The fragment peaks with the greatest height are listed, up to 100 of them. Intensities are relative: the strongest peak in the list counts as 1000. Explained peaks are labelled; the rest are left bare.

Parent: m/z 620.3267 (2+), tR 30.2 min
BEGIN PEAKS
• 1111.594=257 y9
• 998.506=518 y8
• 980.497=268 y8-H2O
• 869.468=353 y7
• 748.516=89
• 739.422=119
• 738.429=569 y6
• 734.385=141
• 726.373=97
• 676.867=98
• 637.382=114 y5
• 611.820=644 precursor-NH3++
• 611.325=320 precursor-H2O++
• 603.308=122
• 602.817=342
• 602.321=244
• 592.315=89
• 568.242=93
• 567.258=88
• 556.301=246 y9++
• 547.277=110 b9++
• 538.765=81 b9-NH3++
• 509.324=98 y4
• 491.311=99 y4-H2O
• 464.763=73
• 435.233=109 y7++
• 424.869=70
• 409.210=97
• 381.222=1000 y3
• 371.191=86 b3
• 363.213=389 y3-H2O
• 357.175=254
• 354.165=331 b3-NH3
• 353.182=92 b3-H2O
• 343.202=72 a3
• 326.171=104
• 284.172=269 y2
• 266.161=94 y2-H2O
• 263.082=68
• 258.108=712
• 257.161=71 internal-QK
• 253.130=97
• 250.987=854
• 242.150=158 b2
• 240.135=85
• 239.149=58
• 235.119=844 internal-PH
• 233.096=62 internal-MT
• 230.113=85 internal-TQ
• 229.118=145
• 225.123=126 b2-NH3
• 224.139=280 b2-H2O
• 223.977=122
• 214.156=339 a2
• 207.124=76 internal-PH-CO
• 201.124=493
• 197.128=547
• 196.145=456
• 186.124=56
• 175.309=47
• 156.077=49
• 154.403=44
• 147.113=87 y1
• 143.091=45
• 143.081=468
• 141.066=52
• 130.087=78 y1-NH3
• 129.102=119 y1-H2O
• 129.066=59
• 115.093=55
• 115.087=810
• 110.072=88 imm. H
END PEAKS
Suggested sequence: QLEMTQKPHK - high
Modified residues: none
Elemental formula: C53H90N16O16S
Share of listed intensity explained: 53%
From protein: Branched-chain-amino-acid aminotransferase, mitochondrial (BCAT2, O15382)
Taxon: Homo sapiens
Observed mass: 1238.639 Da

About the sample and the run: Sample species: Homo sapiens. The spectra were recorded with HCD fragmentation.